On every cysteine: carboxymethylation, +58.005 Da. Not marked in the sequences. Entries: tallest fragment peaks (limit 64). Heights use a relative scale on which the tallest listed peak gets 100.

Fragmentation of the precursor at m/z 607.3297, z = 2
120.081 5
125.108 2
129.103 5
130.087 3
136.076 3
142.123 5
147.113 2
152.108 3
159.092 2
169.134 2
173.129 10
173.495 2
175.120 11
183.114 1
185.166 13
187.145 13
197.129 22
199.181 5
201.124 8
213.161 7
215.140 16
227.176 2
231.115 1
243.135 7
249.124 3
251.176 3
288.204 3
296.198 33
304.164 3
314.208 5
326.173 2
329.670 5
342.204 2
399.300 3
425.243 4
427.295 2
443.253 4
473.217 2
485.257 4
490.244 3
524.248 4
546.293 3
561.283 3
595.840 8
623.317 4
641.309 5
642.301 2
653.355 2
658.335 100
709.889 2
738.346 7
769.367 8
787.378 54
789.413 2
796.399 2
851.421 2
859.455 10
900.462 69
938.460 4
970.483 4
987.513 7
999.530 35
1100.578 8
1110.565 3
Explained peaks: [(175.120, "y(1)+"), (304.164, "y(2)+"), (490.244, "y(3)+"), (561.283, "y(4)+"), (658.335, "y(5)+"), (329.670, "y(5)++"), (787.378, "y(6)+"), (900.462, "y(7)+"), (999.530, "y(8)+"), (1100.578, "y(9)+"), (215.140, "b(2)+"), (314.208, "b(3)+"), (427.295, "b(4)+"), (473.217, "y(3)-NH3+"), (641.309, "y(5)-NH3+"), (769.367, "y(6)-H2O+"), (197.129, "b(2)-H2O+"), (296.198, "b(3)-H2O+"), (187.145, "a(2)+"), (399.300, "a(4)+"), (173.129, "int TV-CO"), (183.114, "int TV-H2O"), (185.166, "int VI-CO"), (201.124, "int TV"), (213.161, "int VI"), (243.135, "int IE"), (342.204, "int VIE"), (443.253, "int TVIE"), (159.092, "immonium W")]
Interpretation: LTVIEPAWER
P(correct): 99%
Elemental formula: C56H88N14O16 | Precursor error: -4.5 ppm | Share of listed intensity explained: 79% | Bonds covered: 9 of 9 | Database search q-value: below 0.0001 | Source protein: Titin (A0A480SN35) | Protein positions: 4207-4216 | Neutral mass: 1212.645 Da

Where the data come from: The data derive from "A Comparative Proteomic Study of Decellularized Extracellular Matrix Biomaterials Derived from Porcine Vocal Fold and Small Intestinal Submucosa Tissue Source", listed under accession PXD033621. The specimen is from Sus scrofa. Experimental condition: material: vocal fold; treatment: decellularized. The digest was prepared with trypsin. Instrument | Orbitrap Fusion.